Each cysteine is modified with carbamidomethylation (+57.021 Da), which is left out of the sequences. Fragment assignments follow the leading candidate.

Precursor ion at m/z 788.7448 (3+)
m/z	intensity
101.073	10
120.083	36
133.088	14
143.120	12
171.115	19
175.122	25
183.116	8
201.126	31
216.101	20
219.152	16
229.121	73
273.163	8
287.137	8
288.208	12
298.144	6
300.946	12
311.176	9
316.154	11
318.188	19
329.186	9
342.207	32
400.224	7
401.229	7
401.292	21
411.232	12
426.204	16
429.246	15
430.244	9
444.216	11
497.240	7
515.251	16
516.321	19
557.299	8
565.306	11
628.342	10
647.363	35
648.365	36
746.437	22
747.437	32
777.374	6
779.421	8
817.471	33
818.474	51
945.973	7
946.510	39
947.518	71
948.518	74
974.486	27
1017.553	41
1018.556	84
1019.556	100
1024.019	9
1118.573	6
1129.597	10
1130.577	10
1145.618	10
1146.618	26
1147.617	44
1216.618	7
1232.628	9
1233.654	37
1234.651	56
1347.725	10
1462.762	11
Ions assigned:
mz,ion
120.083,immonium F
143.120,a2
171.115,b2
318.188,b3
777.374,y6
817.471,b8
945.973,y15^2
946.510,b9
974.486,y16^2
1024.019,y17^2
1118.573,y9
Candidate: VAFVGPFVEYHDLLGNWSWK
How sure: 90%
Alternatives: none close
Formula: C116H158N26O28 | Monoisotopic mass: 2363.1739 Da | Mass error: +16.3 ppm | Bond coverage: 8 of 19 | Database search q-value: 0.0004 | Measured neutral mass: 2363.213 Da | Stretches of unproven order: V1-A2, P6-V8, Y10-H11, D12-L14, G15-K20
Likely interfering peptide: IDLSQAEAVMDLIR/2 at m/z 787.43, with y1 175.122, b2 229.121, y2 288.208, b3 342.207, y3 401.292, y4 516.321, b5 557.299, y5 647.363, y6 746.437, y9 1017.553, y10 1145.618

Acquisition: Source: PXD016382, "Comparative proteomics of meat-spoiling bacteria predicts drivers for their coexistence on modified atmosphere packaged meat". Recorded for this sample: material: bacterial cells; medium: meat simulation medium; time: exponential growth phase. Proteins were cut into peptides with trypsin. Acquired on Q Exactive HF-X with HCD.